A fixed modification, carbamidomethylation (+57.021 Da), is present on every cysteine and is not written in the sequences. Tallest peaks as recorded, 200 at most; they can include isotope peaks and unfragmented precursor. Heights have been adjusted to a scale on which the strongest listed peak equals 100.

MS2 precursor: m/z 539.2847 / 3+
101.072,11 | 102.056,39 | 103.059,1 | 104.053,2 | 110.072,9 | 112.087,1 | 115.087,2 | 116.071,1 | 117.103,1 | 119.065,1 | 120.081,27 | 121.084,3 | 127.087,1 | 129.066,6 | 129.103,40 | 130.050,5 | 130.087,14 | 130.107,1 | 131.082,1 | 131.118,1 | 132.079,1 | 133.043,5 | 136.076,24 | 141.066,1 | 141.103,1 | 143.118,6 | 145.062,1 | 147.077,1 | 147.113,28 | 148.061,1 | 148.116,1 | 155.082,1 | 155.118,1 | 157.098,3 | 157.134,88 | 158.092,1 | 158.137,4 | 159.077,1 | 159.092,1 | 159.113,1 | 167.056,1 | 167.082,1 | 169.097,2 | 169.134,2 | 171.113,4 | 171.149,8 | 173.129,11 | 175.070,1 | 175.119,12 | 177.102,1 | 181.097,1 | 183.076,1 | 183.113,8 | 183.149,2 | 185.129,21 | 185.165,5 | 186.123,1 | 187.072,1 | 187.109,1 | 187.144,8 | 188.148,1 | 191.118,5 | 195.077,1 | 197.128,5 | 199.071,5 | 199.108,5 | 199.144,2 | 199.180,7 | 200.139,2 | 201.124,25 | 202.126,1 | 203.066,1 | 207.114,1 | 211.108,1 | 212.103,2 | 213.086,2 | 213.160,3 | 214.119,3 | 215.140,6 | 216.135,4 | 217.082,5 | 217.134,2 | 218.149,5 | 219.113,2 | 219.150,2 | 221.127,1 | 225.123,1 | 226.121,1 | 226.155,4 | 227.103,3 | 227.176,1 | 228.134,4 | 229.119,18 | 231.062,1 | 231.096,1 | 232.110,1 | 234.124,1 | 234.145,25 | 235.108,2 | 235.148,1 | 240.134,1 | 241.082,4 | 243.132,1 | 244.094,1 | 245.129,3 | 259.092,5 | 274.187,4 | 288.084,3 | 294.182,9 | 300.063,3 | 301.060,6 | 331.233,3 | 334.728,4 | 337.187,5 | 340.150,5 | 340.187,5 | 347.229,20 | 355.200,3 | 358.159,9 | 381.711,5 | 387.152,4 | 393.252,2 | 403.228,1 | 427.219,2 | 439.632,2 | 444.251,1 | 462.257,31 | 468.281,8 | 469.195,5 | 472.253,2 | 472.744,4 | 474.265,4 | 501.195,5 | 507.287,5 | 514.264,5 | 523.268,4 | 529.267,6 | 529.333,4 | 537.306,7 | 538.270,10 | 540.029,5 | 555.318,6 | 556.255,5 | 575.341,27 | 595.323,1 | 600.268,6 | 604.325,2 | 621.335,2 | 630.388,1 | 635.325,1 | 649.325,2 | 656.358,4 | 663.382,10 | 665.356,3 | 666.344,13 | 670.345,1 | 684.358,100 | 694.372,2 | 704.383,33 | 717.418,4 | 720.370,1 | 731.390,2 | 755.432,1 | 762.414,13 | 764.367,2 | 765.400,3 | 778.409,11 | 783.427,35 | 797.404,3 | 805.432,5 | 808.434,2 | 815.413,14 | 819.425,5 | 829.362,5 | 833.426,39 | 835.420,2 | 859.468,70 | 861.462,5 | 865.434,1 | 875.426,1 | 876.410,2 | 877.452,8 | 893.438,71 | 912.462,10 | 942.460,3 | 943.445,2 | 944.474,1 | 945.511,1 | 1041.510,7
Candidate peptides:
- KPELSEVEEIDLSK, probability 99%
PTMs: none; Explained intensity: 40%; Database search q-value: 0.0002; Protein match: Protein kinase A regulatory subunit (Tb11.02.2210, Q385V6); Position in protein: 34-47; Taxon: Trypanosoma brucei; Residues the ladder does not order: K1-P2
Marked peaks: 102.056 (imm E), 103.059 (imm E isotope), 129.103 (y1-H2O), 130.087 (y1-NH3), 130.107 (y1-H2O isotope), 147.113 (y1), 148.116 (y1 isotope), 169.097 (b3-H2O^2), 216.135 (y2-H2O), 226.155 (b2), 234.145 (y2), 235.148 (y2 isotope), 337.187 (b3-H2O), 340.150 (internal-EVE-H2O), 340.187 (internal-PEL), 347.229 (y3), 355.200 (b3), 358.159 (internal-EVE), 427.219 (internal-PELS), 462.257 (y4), 468.281 (b4), 537.306 (b5-H2O), 555.318 (b5), 575.341 (y5), 656.358 (a6), 666.344 (b6-H2O), 684.358 (b6), 704.383 (y6), 755.432 (a7), 783.427 (b7), 815.413 (y7-H2O), 833.426 (y7), 912.462 (b8), 1041.510 (b9)

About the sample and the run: The material is from Trypanosoma brucei. Sample details: material: cells; time: bloodstream form. The proteins underwent trypsin digestion. Acquired on Q Exactive. Fragment m/z values are singly charged equivalents where a charge could be assigned, and as recorded otherwise.